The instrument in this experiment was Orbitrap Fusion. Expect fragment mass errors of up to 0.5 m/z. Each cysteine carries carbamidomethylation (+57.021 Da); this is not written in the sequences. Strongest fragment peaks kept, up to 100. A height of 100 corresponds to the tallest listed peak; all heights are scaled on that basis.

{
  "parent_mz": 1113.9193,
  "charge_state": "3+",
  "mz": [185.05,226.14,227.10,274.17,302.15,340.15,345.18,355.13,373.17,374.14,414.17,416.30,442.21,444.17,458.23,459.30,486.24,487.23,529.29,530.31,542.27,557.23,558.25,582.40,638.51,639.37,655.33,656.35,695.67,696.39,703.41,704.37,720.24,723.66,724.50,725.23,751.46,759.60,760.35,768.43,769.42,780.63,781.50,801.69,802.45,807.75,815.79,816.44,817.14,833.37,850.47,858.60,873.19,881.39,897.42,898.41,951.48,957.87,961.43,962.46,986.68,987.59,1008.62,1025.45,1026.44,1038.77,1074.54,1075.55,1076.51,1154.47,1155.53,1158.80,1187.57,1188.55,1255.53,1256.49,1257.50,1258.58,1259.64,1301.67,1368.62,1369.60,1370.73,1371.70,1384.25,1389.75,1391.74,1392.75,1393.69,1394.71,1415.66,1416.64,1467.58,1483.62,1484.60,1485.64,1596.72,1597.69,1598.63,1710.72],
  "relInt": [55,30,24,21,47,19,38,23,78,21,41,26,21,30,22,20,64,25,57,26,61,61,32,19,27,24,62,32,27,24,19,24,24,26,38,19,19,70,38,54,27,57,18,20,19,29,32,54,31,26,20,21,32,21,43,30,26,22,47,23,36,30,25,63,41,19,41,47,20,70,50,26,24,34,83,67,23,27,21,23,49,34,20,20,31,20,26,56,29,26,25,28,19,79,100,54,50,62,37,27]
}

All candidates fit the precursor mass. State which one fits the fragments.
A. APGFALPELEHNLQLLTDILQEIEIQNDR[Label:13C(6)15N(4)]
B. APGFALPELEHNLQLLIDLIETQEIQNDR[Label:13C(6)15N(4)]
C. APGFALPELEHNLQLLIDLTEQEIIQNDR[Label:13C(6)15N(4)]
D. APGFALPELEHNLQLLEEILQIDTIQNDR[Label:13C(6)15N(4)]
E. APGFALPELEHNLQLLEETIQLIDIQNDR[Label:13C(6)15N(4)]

Best fit: C

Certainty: 99%
Peak labels: 185.05 (y1) | 226.14 (b3) | 355.13 (b4-H2O) | 373.17 (b4) | 374.14 (b4 13C) | 414.17 (y3) | 444.17 (b5) | 542.27 (y4) | 557.23 (b6) | 655.33 (y5) | 656.35 (y5 13C) | 759.60 (b14++) | 768.43 (y6) | 769.42 (y6 13C) | 897.42 (y7) | 898.41 (y7 13C) | 986.68 (b18++) | 1025.45 (y8 or b10) | 1154.47 (y9) | 1155.53 (y9 13C) | 1255.53 (y10) | 1256.49 (y10 13C) | 1258.58 (b12-H2O) | 1259.64 (b12-H2O 13C) | 1368.62 (y11) | 1369.60 (y11 13C) | 1371.70 (b13-H2O) | 1389.75 (b13) | 1483.62 (y12) | 1484.60 (y25++) | 1596.72 (y13) | 1597.69 (y13 13C)